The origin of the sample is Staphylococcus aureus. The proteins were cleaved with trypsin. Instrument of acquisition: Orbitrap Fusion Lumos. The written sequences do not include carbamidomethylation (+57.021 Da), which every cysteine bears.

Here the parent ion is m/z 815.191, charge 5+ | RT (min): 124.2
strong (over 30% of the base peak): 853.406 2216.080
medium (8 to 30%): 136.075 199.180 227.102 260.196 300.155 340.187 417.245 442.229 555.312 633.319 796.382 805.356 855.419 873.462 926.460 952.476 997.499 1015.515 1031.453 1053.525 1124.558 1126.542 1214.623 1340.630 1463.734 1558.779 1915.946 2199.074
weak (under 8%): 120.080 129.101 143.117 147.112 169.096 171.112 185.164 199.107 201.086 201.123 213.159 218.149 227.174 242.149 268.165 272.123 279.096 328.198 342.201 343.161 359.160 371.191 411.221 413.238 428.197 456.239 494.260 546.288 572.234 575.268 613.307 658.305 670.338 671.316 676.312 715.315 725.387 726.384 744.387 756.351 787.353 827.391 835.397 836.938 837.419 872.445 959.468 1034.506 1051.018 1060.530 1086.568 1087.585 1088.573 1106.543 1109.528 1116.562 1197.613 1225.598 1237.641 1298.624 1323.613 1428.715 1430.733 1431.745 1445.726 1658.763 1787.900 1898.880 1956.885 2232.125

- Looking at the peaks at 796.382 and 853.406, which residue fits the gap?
  The spacing comes out at 57.024. That corresponds to glycine (G), residue mass 57.021.

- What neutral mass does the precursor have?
  Computed: 4070.919 Da. Method: (m/z − 1.00728) × 5.

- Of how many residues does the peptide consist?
  A total of 39 residues.

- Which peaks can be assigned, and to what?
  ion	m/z
y1	147.112
y2	218.149
y4	417.245
y5	546.288
y6	633.319
y7	796.382
y8	853.406
y9	952.476
y10	1053.525
y11	1124.558
y12	1237.641
y14	1463.734
b2	171.112
b3	242.149
b4	371.191
b5	442.229
b6	555.312
b7	670.338
b9	855.419
b10	926.460
b11	997.499
b12	1126.542
b13	1225.598
b14	1340.630
y1-H2O	129.101
y2-NH3	201.123
y3-H2O	328.198
y8-H2O	835.397
y11-H2O	1106.543
y14-H2O	1445.726
b9-H2O	837.419
b14-NH3	1323.613
a2	143.117
a13	1197.613
int PA	169.096
int EP-CO	199.107
int AE	201.086
int EP	227.102
int PAV	268.165
int AAE	272.123
int DY	279.096
int AID	300.155
int PEL	340.187
int AAEA	343.161
int PELA	411.221
int PAVC	428.197
int PAVCFT	676.312
imm. F	120.080
imm. Y	136.075

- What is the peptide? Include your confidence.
  VAAEAIDGQAAEVDYIGMPAVCFTEPELATVGYSEAQAK, 99%

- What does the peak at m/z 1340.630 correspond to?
  Ion b14 is the peak at m/z 1340.630: the first 14 residues (VAAEAIDGQAAEVD), charge 1+.

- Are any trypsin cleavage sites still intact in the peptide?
  None present.

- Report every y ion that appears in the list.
  y1, y2, y4, y5, y6, y7, y8, y9, y10, y11, y12 and y14.